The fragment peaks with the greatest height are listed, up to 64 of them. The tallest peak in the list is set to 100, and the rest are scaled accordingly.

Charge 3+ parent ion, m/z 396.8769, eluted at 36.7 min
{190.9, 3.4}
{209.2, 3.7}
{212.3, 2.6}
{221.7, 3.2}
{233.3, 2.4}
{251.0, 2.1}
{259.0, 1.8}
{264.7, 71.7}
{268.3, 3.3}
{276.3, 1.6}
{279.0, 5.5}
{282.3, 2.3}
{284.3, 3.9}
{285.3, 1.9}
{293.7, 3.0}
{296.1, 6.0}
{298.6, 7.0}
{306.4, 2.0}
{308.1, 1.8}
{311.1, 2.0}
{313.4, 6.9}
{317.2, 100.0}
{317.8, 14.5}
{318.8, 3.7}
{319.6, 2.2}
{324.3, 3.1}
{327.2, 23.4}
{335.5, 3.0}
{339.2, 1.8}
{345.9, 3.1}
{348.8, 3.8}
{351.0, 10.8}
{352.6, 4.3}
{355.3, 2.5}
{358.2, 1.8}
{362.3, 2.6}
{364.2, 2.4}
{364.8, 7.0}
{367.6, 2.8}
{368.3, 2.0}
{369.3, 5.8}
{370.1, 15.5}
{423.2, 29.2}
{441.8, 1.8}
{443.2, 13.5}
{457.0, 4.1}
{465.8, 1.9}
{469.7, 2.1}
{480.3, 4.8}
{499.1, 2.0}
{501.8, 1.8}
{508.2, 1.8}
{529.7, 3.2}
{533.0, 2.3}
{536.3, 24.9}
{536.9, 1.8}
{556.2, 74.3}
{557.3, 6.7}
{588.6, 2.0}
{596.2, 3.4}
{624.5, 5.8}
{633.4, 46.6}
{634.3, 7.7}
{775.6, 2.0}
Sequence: (+57.02)-THFLPLM(+15.99)EK [60%]; or TH(+57.02)FLPLM(+15.99)EK [15%]
Positional isomers that this scan does not fully resolve.
Fragment annotation for the leading candidate: 296.1 b2, 317.2 y5^2, 327.2 b5^2, 423.2 y3, 443.2 b3, 536.3 y4, 556.2 b4, 557.3 b4 M+1, 633.4 y5, 634.3 y5 M+1

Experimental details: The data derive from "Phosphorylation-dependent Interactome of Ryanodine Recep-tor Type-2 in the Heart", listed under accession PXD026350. Source species: Mus musculus. The sample: material: heart ventricle lysate. Enzyme used for proteolysis: trypsin. Measured on LTQ Orbitrap Discovery (CID). Expect fragment mass errors of up to 0.5 m/z.